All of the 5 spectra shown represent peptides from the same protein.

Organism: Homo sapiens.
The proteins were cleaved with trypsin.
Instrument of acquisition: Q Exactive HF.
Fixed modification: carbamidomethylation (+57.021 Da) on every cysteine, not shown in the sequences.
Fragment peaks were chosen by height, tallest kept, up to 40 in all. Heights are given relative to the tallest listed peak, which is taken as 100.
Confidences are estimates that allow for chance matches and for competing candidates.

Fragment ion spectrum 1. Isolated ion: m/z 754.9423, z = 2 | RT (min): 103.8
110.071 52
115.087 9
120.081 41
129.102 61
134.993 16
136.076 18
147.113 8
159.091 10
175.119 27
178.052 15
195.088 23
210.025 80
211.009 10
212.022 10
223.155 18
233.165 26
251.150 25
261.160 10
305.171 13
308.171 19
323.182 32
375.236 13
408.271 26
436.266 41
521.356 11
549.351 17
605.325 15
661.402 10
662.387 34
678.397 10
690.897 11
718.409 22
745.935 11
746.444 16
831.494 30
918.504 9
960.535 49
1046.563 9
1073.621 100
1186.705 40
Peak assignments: imm(H) (110.071), y1 (175.119), GH internal (195.088), HI-CO internal (223.155), HI internal (251.150), b3-H2O (305.171), GHI internal (308.171), b3 (323.182), y3 (375.236), a4 (408.271), b4 (436.266), a5 (521.356), b5 (549.351), y5 (605.325), y11++ (662.387), b6 (678.397), y12++ (690.897), y6 (718.409), parent-H2O++ (745.935), parent-H2O++ iso1 (746.444), y7 (831.494), y8 (960.535), y9 (1073.621), y10 (1186.705)
Proposed peptide: KGHILELLTEVTR (near certain, 99%)

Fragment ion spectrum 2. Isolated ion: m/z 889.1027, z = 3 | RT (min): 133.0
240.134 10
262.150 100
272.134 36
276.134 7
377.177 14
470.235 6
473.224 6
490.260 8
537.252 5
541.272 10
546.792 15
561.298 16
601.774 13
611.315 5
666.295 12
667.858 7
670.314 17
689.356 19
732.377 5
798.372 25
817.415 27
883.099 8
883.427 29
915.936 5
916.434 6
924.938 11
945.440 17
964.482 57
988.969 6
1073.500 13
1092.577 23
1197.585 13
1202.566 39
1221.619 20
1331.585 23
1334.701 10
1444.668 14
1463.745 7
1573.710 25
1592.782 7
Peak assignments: y2 (262.150), b2 (272.134), QF internal (276.134), y3 (377.177), b4 (470.235), b8++ (473.224), y4 (490.260), b9++ (537.252), b5 (541.272), y9++ (546.792), y5 (561.298), b10++ (601.774), y10++ (611.315), b11++ (666.295), y11++ (667.858), b6 (670.314), y6 (689.356), y12++ (732.377), b7 (798.372), y7 (817.415), parent-H2O+++ (883.099), parent-NH3+++ (883.427), b15-H2O++ (915.936), b15-NH3++ (916.434), b15++ (924.938), b8 (945.440), y8 (964.482), b16++ (988.969), b9 (1073.500), y9 (1092.577), y20++ (1197.585), y10 (1221.619), b11 (1331.585), y11 (1334.701), b12 (1444.668), y12 (1463.745), b13 (1573.710), y13 (1592.782)
Proposed peptide: RDPTAEQFQEELEKFQQAIDSR (near certain, 99%)

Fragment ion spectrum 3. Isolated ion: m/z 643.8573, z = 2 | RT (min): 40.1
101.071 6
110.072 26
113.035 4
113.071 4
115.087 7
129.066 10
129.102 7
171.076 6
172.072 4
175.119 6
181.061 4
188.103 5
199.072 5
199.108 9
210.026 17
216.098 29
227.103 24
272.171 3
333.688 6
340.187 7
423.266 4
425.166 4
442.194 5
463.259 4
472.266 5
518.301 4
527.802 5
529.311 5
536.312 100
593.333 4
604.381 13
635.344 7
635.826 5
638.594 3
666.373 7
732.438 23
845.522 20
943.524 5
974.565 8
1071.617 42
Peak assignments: imm(Q) (101.071), y1-H2O (129.102), a2 (188.103), b2-NH3 (199.072), PE-CO internal (199.108), b2 (216.098), PE internal (227.103), PEI internal (340.187), y7++ (423.266), b4-NH3 (425.166), b4 (442.194), y9-NH3++ (527.802), y9++ (536.312), y10++ (593.333), y5 (604.381), parent-NH3++ (635.344), y6 (732.438), y7 (845.522), y8 (974.565), y9 (1071.617)
Proposed peptide: TNPEIQSTLRK (near certain, 99%)

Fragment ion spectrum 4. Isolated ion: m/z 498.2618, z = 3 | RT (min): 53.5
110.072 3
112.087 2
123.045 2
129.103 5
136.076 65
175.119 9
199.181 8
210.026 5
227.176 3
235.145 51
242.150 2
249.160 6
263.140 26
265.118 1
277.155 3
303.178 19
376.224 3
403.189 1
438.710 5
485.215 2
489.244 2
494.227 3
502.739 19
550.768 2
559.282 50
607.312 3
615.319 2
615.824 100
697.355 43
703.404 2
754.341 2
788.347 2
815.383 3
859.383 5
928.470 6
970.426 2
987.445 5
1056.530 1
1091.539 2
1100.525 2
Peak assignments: imm(R-NH3) (112.087), imm(Y) (136.076), y1 (175.119), II-CO internal (199.181), II internal (227.176), a2 (235.145), IQ internal (242.150), YI-CO internal (249.160), b2 (263.140), YI internal (277.155), y2 (303.178), b3 (376.224), y6++ (403.189), y7++ (438.710), y4 (489.244), y8-NH3++ (494.227), y8++ (502.739), y9-NH3++ (550.768), y9++ (559.282), y10-NH3++ (607.312), y10++ (615.824), y11++ (697.355), y6-NH3 (788.347), y7-NH3 (859.383), y8-NH3 (987.445), y9-NH3 (1100.525)
Proposed peptide: VYIIQACRGEQR (near certain, 99%)

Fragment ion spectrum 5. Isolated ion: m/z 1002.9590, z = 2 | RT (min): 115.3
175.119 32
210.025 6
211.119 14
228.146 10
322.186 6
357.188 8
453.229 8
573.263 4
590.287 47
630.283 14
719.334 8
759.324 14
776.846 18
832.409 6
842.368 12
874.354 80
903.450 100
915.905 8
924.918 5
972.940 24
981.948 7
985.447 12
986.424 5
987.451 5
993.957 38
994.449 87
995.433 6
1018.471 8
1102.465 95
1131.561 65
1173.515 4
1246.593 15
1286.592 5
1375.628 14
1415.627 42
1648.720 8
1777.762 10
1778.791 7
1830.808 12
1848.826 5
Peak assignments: y1 (175.119), b2-NH3 (211.119), b2 (228.146), y2 (322.186), b3 (357.188), y3 (453.229), y4-NH3 (573.263), y4 (590.287), b6 (630.283), y5 (719.334), b7 (759.324), b14++ (776.846), y6 (832.409), b15++ (842.368), b8 (874.354), y7 (903.450), b16++ (915.905), b9 (987.451), parent-H2O++ (993.957), parent-NH3++ (994.449), y8 (1018.471), b10 (1102.465), y9 (1131.561), b11 (1173.515), y10 (1246.593), b12 (1286.592), y11 (1375.628), b13 (1415.627), y14 (1648.720), y15 (1777.762), b16 (1830.808)
Proposed peptide: AREGSEEDLDALEHMFR (near certain, 99%)

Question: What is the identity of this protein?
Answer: Caspase-14 (CASP14, P31944).

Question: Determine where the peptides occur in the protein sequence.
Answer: AREGSEEDLDALEHMFR (28-44), RDPTAEQFQEELEKFQQAIDSR (54-75), VYIIQACRGEQR (126-137), KGHILELLTEVTR (199-211), TNPEIQSTLRK (227-237).

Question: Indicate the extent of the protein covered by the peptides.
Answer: 31% coverage, from 75 of 242 residues.